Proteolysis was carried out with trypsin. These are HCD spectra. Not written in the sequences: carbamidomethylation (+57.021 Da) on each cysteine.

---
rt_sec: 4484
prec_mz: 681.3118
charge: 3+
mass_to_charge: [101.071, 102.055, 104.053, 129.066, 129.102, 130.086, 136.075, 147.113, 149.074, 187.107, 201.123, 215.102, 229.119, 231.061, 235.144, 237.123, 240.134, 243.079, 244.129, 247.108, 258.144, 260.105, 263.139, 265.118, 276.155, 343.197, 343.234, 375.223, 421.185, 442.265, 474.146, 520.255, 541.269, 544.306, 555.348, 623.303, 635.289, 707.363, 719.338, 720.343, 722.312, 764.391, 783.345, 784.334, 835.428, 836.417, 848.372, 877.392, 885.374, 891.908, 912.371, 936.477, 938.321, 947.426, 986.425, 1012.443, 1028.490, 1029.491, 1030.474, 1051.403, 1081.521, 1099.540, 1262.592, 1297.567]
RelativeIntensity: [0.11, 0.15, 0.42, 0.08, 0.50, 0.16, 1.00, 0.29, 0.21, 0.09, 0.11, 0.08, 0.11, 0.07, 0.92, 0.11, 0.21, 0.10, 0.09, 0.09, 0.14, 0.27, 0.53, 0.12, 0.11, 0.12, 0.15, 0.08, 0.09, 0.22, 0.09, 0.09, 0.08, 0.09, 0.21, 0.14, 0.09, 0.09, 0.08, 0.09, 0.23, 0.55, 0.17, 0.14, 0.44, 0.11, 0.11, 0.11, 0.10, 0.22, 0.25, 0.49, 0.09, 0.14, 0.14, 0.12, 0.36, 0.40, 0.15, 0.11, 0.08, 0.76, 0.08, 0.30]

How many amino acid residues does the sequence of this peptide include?
The peptide is 17 residues long.

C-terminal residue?
Lysine, K.

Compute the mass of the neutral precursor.
Evaluating 3 × (m/z − 1.00728) gives 2040.914 Da.

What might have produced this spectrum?
KDVVLMDDDVECTM[Oxidation]VEK, 0.90

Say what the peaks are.
Imm-E 102.055
Imm-M 104.053
y1-H2O 129.102
y1-NH3 130.086
y1 147.113
b2 244.129
y2-H2O 258.144
y2 276.155
b3 343.197
y3 375.223
b4 442.265
b5 555.348
y5 623.303
y6-CH4SO 719.338
y7 912.371

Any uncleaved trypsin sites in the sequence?
1 missed: after K1.